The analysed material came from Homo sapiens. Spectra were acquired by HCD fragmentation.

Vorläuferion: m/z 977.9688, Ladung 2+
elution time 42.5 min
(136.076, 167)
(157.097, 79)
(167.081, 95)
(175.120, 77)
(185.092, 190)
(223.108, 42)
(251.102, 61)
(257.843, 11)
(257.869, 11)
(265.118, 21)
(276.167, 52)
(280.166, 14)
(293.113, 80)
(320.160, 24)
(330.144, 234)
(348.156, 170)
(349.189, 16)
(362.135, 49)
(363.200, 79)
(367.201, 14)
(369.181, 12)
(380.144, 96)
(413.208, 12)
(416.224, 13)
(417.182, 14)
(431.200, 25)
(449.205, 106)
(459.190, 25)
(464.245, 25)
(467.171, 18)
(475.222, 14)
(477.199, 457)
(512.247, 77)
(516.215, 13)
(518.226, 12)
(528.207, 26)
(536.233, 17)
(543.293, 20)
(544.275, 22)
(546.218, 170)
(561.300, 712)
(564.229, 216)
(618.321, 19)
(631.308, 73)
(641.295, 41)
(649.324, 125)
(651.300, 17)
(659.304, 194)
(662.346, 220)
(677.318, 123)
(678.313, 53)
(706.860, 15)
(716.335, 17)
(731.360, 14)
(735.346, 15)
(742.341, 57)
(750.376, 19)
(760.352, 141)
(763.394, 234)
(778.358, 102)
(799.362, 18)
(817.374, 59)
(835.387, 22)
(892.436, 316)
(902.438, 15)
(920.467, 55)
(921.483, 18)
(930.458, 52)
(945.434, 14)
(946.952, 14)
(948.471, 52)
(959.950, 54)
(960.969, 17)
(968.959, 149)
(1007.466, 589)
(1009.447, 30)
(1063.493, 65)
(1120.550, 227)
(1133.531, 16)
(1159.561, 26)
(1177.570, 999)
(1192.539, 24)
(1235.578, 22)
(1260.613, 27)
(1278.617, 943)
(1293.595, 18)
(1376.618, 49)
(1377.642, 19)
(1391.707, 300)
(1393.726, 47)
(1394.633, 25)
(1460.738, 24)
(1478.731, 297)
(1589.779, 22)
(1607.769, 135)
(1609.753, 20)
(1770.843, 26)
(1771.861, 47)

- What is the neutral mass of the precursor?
  1953.923 Da [(m/z − 1.00728) × 2].

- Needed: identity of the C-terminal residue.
  Arginine, symbol R.

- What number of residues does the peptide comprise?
  Residue count: 18.

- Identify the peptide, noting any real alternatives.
  PSYESLTGLDETTPTSTR
Match confidence: very strong, 99%

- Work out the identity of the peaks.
  136.076 = immonium Y | 157.097 = a2+ | 167.081 = b2-H2O+ | 175.120 = y1+ | 185.092 = b2+ | 223.108 = internal-SY-CO | 251.102 = internal-SY | 265.118 = internal-YE-CO | 276.167 = y2+ | 293.113 = internal-YE | 320.160 = a3+ | 330.144 = b3-H2O+ | 348.156 = b3+ | 362.135 = internal-SYE-H2O | 363.200 = y3+ | 380.144 = internal-SYE | 449.205 = a4+ | 459.190 = b4-H2O+ | 464.245 = y4+ | 477.199 = b4+ | 536.233 = a5+ | 543.293 = y5-H2O+ | 544.275 = y5-NH3+ | 546.218 = b5-H2O+ | 561.300 = y5+ | 564.229 = b5+ | 649.324 = a6+ | 659.304 = b6-H2O+ | 662.346 = y6+ | 677.318 = b6+ | 731.360 = y14-NH3++ | 760.352 = b7-H2O+ | 763.394 = y7+ | 778.358 = b7+ | 817.374 = b8-H2O+ | 835.387 = b8+ | 892.436 = y8+ | 920.467 = a9+ | 930.458 = b9-H2O+ | 948.471 = b9+ | 968.959 = p-H2O++ | 1007.466 = y9+ | 1063.493 = b10+ | 1120.550 = y10+ | 1159.561 = y11-H2O+ | 1177.570 = y11+ | 1192.539 = b11+ | 1260.613 = y12-H2O+ | 1278.617 = y12+ | 1293.595 = b12+ | 1376.618 = b13-H2O+ | 1391.707 = y13+ | 1394.633 = b13+ | 1460.738 = y14-H2O+ | 1478.731 = y14+ | 1589.779 = y15-H2O+ | 1607.769 = y15+ | 1770.843 = y16+ | 1771.861 = y16+ M+1

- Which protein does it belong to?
  Transmembrane protein 51 (TMEM51, Q9NW97), residues 159 to 176.

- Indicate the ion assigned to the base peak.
  The peak at m/z 1177.570 comes from y11+, that is, the last 11 residues (GLDETTPTSTR), charge 1+.

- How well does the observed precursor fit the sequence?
  The calculated m/z equals 977.9656; accordingly, the error equals +3.2 ppm.